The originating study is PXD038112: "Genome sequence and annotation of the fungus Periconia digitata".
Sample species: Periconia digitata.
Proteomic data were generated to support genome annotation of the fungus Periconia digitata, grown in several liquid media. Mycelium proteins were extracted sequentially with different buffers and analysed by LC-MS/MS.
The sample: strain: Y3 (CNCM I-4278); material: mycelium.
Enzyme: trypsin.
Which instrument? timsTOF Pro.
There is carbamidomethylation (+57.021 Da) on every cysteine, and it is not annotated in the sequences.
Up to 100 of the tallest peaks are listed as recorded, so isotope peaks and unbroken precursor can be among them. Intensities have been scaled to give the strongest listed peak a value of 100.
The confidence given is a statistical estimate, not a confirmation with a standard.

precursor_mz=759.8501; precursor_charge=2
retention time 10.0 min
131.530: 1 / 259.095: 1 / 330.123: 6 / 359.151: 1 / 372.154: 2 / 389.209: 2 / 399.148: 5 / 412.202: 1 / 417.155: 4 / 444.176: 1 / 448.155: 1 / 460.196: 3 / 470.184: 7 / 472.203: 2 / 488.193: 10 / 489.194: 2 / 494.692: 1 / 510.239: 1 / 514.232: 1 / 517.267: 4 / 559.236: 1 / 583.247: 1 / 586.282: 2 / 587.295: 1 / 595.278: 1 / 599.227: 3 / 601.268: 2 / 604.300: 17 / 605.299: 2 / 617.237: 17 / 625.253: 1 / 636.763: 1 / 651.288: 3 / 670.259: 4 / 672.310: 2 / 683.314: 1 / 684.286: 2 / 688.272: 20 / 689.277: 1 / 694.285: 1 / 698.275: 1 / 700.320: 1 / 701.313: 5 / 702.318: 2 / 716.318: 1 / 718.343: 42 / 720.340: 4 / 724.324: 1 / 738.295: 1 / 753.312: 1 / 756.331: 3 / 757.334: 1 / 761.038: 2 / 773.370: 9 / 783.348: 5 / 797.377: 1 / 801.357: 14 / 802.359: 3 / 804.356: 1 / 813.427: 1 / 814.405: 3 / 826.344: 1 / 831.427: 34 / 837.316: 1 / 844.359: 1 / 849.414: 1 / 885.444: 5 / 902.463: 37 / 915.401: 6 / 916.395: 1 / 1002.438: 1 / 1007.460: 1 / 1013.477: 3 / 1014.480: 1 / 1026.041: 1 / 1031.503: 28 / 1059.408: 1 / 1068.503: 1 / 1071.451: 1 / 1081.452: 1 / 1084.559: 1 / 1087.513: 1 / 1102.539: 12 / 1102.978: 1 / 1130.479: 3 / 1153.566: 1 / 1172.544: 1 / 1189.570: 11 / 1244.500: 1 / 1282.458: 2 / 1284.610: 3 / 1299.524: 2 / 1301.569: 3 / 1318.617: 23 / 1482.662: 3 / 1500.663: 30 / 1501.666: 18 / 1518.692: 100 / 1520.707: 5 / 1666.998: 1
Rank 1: AEESAEALNSQNGAK
Confidence: confident, 99%
Alternative assignments: none in contention
Elemental formula: C60H99N19O27
Calculated monoisotopic mass: 1517.6958 Da
Precursor mass error: -6.7 ppm
Protein: K Homology domain-containing protein (PDIGIT_LOCUS12129, A0A9W4XY36)
Location: 72-86
Observed mass: 1517.686 Da
Order not shown by the fragments: N12-G13, A14-K15
Assigned peaks: 389.209 [y4+], 517.267 [y5+ +Q], 604.300 [y6+ +S], 718.343 [y7+ +N], 831.427 [y8+ +L], 902.463 [y9+ +A], 1031.503 [y10+ +E], 1102.539 [y11+ +A], 1189.570 [y12+ +S], 595.278 [y12++], 1318.617 [y13+ +E], 724.324 [y14++ +E], 330.123 [b3+ +AEE], 417.155 [b4+ +S], 488.193 [b5+ +A], 617.237 [b6+ +E], 688.272 [b7+ +A], 801.357 [b8+ +L], 915.401 [b9+ +N], 1002.438 [b10+ +S], 1130.479 [b11+ +Q], 1301.569 [b13+ +NG], 700.320 [y7-H2O+], 701.313 [y7-NH3+], 813.427 [y8-H2O+], 814.405 [y8-NH3+], 885.444 [y9-NH3+], 1013.477 [y10-H2O+], 1172.544 [y12-NH3+], 586.282 [y12-H2O++], 651.288 [y13-NH3++], 399.148 [b4-H2O+], 470.184 [b5-H2O+], 599.227 [b6-H2O+], 670.259 [b7-H2O+], 783.348 [b8-H2O+], 1518.692 [parent+], 359.151 [int(SAEA)], 489.194 [b5+ M+1], 605.299 [y6+ M+1], 689.277 [b7+ M+1], 702.318 [y7-NH3+ M+1], 802.359 [b8+ M+1], 1014.480 [y10-H2O+ M+1]